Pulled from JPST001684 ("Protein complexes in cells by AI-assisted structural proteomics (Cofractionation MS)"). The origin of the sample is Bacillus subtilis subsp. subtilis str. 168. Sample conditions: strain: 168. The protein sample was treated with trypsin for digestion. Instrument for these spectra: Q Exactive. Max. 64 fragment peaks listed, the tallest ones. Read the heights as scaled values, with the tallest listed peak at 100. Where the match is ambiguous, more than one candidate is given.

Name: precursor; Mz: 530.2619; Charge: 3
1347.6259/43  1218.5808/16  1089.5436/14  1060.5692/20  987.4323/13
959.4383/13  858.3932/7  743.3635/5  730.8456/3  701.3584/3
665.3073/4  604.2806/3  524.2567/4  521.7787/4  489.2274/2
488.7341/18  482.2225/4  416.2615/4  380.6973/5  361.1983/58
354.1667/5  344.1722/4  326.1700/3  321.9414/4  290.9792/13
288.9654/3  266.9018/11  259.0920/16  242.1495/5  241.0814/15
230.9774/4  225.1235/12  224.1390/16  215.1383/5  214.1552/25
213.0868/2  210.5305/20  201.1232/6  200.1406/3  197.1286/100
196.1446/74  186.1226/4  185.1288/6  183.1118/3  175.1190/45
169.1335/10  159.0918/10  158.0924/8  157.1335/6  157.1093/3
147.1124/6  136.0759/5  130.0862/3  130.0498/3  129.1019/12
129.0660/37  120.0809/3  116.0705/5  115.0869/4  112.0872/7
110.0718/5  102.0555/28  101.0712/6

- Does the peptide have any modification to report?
  Modifications to report: none.

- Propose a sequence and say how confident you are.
  QIEEISERNEWR
Match probability: 0.99
Next best: none in contention

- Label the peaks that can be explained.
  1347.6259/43[y10]  1218.5808/16[y9]  1089.5436/14[y8]  1060.5692/20[unassigned]  987.4323/13[unassigned]
959.4383/13[y7-NH3]  858.3932/7[unassigned]  743.3635/5[y5-NH3]  730.8456/3[unassigned]  701.3584/3[unassigned]
665.3073/4[y10-H2O++]  604.2806/3[y4]  524.2567/4[prec-H2O+++]  521.7787/4[unassigned]  489.2274/2[unassigned]
488.7341/18[y7++]  482.2225/4[b4-H2O]  416.2615/4[unassigned]  380.6973/5[y5++]  361.1983/58[y2]
354.1667/5[b3-NH3]  344.1722/4[y2-NH3]  326.1700/3[unassigned]  321.9414/4[unassigned]  290.9792/13[unassigned]
288.9654/3[unassigned]  266.9018/11[unassigned]  259.0920/16[internal-EE]  242.1495/5[b2]  241.0814/15[internal-EE-H2O]
230.9774/4[unassigned]  225.1235/12[b2-NH3]  224.1390/16[b2-H2O]  215.1383/5[unassigned]  214.1552/25[a2]
213.0868/2[unassigned]  210.5305/20[unassigned]  201.1232/6[internal-IS]  200.1406/3[unassigned]  197.1286/100[unassigned]
196.1446/74[unassigned]  186.1226/4[unassigned]  185.1288/6[unassigned]  183.1118/3[internal-IS-H2O]  175.1190/45[y1]
169.1335/10[unassigned]  159.0918/10[imm(W)]  158.0924/8[y1-NH3]  157.1335/6[unassigned]  157.1093/3[y1-H2O]
147.1124/6[unassigned]  136.0759/5[unassigned]  130.0862/3[unassigned]  130.0498/3[unassigned]  129.1019/12[unassigned]
129.0660/37[unassigned]  120.0809/3[unassigned]  116.0705/5[unassigned]  115.0869/4[unassigned]  112.0872/7[imm(R-NH3)]
110.0718/5[unassigned]  102.0555/28[imm(E)]  101.0712/6[a1]

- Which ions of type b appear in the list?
  b2.